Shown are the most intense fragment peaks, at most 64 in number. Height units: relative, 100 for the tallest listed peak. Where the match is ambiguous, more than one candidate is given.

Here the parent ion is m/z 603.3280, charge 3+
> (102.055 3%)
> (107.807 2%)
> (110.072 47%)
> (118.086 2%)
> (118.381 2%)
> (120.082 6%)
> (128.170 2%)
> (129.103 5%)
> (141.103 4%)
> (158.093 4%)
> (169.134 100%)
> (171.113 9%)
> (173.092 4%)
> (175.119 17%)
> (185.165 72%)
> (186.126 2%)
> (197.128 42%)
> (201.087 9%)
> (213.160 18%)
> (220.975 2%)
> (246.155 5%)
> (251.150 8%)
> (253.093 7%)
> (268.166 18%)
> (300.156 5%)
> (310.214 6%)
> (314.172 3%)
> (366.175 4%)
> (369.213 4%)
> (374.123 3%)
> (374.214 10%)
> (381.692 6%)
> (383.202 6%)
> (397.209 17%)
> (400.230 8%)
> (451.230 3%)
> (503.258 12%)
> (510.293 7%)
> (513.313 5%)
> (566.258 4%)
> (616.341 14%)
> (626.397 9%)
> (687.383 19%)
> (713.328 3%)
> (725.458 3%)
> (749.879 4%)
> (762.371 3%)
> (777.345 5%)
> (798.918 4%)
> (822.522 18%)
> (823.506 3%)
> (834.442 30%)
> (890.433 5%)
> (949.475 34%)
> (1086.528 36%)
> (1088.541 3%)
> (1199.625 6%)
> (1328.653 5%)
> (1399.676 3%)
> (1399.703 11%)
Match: VLPVAELHDFALEQAR [almost certain, 99%]
Mods: none | Molecular formula: C82H130N22O24 | Error: -0.4 ppm | Matched intensity: 83% | Cleavages seen: 14 of 15 | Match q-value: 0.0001 | Organism: Cupriavidus necator | Observed mass: 1806.962 Da | Residues whose order the peaks leave open: V1-L2
Explained peaks:
102.055  imm E
110.072  imm H
120.082  imm F
158.093  y1-NH3
169.134  int. PV-CO
171.113  int. VA
173.092  int. AE-CO
175.119  y1
185.165  a2
197.128  int. PV
201.087  int. AE
213.160  b2
246.155  y2
251.150  int. LH
253.093  int. HD
268.166  int. PVA
300.156  y5-NH3 2+
310.214  b3
314.172  int. AEL
366.175  int. LHD
374.214  y3
397.209  int. PVAE
451.230  int. AELH
503.258  y4
510.293  int. PVAEL
616.341  y5
687.383  y6
749.879  y13 2+
834.442  y7
949.475  y8
1086.528  y9
1199.625  y10
1328.653  y11
1399.703  y12

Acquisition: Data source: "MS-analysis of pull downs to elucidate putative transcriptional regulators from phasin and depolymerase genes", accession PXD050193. In terms of species, the sample is from Cupriavidus necator H16. Biotinylated promoter DNA on streptavidin magnetic beads pulled down proteins from French-press lysates. Eluates were separated by SDS-PAGE, then in-gel reduced, alkylated and trypsin-digested, and desalted on C18 StageTips. Analysis used a 50 cm C18 nanoLC column on a Q Exactive HF, DDA top10 HCD. Experimental condition: strain: Re2058/pCB113 (derived from H16); material: promoter pull-down eluate from crude protein extract; medium: mineral salts medium with canola oil and urea; treatment: promoter DNA pull-down. Enzyme used for proteolysis: trypsin. The experiment used Q Exactive HF as its mass spectrometer. Processing: isotope clusters collapsed and converted to charge 1; other peaks left as measured.